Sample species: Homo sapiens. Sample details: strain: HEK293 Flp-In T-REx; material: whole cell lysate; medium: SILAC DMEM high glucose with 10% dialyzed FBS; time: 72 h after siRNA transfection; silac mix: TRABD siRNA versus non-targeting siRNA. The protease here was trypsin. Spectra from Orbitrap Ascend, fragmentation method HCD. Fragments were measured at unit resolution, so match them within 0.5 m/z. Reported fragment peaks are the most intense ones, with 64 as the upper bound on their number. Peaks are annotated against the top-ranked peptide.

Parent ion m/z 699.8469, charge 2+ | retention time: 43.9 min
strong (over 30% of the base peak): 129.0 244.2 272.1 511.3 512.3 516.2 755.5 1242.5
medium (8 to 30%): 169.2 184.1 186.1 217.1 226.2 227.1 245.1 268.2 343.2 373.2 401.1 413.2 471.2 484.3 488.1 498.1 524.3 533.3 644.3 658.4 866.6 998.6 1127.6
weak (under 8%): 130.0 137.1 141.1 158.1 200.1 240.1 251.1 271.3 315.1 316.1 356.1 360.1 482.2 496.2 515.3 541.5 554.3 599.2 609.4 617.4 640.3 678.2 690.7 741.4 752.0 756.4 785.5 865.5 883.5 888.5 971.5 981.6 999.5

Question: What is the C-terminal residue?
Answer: K = lysine.

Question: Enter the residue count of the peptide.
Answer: 12 residues long.

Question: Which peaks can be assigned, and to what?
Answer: 129.0 a1, 226.2 y2-H2O, 244.2 y2 or a2, 272.1 b2, 343.2 y3, 373.2 a3, 401.1 b3, 488.1 a4, 498.1 b4-H2O, 511.3 y5, 516.2 b4, 644.3 b5, 658.4 y6, 741.4 b6, 755.5 y7, 756.4 y7 isotope, 865.5 y8-H2O, 866.6 y8-NH3, 883.5 y8, 888.5 b7, 981.6 y9-NH3, 998.6 y9, 999.5 y9 isotope, 1127.6 y10, 1242.5 y11

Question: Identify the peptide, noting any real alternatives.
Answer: [Carbamidomethyl]-VDEDQPFPAVPK
Reliability: 90%

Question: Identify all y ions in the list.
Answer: y3, y5, y6, y7, y8, y9, y10 and y11.

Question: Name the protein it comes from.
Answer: Beta-galactosidase (lacZ, P00722, Escherichia coli), residues 507 to 518.